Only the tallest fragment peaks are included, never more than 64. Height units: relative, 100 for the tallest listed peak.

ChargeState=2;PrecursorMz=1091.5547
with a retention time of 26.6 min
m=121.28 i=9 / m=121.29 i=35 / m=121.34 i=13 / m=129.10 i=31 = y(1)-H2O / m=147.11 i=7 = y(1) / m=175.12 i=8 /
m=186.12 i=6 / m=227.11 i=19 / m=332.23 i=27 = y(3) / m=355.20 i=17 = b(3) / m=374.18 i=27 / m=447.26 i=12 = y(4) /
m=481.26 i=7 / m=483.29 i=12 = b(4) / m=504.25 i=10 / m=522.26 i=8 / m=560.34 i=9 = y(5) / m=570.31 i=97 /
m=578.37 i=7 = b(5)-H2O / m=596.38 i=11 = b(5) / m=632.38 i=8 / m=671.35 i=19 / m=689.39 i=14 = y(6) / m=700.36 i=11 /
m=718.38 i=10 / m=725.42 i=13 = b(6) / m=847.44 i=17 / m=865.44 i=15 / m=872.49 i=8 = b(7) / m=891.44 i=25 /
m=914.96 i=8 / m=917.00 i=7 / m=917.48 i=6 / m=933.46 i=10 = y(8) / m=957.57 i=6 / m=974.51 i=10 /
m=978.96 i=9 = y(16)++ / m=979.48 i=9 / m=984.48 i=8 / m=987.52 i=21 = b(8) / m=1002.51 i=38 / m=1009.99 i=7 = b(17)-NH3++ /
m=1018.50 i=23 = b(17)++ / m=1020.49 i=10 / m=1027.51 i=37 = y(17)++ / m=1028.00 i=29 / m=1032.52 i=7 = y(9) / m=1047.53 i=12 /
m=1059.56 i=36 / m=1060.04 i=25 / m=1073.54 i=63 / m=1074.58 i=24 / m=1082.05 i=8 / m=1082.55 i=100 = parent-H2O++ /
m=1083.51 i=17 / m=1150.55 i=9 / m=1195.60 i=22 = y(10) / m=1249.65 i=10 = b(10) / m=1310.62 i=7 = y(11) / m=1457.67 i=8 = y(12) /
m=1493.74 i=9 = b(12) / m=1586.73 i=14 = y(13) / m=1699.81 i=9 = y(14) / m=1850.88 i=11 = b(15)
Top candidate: KPEKLEFDYVEDEIDGKK (almost certain)
Chemical formula: C98H152N22O34 | Calculated monoisotopic mass: 2181.0841 Da | Error: +4.9 ppm | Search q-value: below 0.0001 | Source protein: Archaeal glutamate synthase [NADPH] (gltB, Q6M137) | Position in protein: 141-158 | Residues the ladder does not order: E11-D12, G16-K17

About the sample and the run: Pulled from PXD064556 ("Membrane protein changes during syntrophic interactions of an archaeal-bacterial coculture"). The study's record names Nitratidesulfovibrio vulgaris str. Hildenborough and Methanococcus maripaludis S2. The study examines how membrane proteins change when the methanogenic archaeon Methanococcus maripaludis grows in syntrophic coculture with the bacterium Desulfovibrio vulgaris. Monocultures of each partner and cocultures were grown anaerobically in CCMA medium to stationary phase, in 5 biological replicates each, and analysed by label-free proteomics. The sample: treatment: monoculture; material: whole cells; medium: CCMA medium, anaerobic, 37 °C; time: stationary phase. Protease for the digest: trypsin. Instrument: Orbitrap Exploris 480, HCD.